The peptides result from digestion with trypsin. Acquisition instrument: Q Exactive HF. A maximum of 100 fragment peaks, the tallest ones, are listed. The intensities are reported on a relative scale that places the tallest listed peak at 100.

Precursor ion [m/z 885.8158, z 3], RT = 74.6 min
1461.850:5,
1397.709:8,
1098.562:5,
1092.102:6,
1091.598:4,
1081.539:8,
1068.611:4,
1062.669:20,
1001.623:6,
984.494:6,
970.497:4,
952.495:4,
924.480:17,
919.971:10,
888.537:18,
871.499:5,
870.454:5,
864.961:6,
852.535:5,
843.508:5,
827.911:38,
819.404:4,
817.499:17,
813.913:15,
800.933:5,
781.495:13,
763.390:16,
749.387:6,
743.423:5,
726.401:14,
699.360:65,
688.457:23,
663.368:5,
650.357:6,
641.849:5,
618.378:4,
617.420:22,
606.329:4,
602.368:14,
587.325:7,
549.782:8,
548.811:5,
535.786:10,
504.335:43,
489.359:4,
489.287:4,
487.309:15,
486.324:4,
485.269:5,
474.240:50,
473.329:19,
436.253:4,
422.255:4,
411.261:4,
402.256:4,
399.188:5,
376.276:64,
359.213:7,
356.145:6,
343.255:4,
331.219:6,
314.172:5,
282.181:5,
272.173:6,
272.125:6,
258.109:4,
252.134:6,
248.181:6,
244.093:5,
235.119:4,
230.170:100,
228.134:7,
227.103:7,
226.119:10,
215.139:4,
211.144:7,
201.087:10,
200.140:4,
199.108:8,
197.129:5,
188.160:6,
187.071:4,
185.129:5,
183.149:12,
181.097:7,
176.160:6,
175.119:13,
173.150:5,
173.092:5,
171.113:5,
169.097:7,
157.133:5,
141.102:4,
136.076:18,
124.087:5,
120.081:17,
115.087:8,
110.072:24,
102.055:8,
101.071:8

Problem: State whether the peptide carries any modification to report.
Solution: Yes, this peptide has a TMT 6/10/11-plex tag on the N-terminus and a TMT 6/10/11-plex tag on K19.

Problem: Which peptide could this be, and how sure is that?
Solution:
  [+229.1629]-EDIRPEEIADQELAEAIQK[+229.1629] - 0.99

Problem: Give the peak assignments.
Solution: 101.071 [Q immonium], 102.055 [E immonium], 157.133 [internal IA-CO], 173.092 [internal AE-CO], 185.129 [internal IA], 187.071 [internal AD], 199.108 [internal PE-CO], 201.087 [internal AE], 227.103 [internal PE], 230.170 [cleaved tag], 244.093 [internal DQ], 258.109 [internal QE], 272.125 [internal AEA], 314.172 [internal EIA], 331.219 [a1], 356.145 [internal PEE], 359.213 [b1], 376.276 [y1], 474.240 [b2], 485.269 [b6²⁺], 486.324 [y2-H2O], 487.309 [y2-NH3], 504.335 [y2], 549.782 [b7²⁺], 587.325 [b3], 606.329 [b8²⁺], 617.420 [y3], 641.849 [b9²⁺], 688.457 [y4], 699.360 [b10²⁺], 726.401 [b4-NH3], 743.423 [b4], 763.390 [b11²⁺], 817.499 [y5], 819.404 [b12-NH3²⁺], 827.911 [b12²⁺], 888.537 [y6], 919.971 [b14²⁺], 952.495 [b6-NH3], 984.494 [b15²⁺], 1001.623 [y7], 1081.539 [b7-NH3], 1091.598 [y17²⁺], 1092.102 [y17²⁺+i], 1098.562 [b7], 1397.709 [b10]

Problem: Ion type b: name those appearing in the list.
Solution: b1, b2, b3, b4, b6, b7, b8, b9, b10, b11, b12, b14 and b15.

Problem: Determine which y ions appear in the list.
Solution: y1, y2, y3, y4, y5, y6, y7 and y17.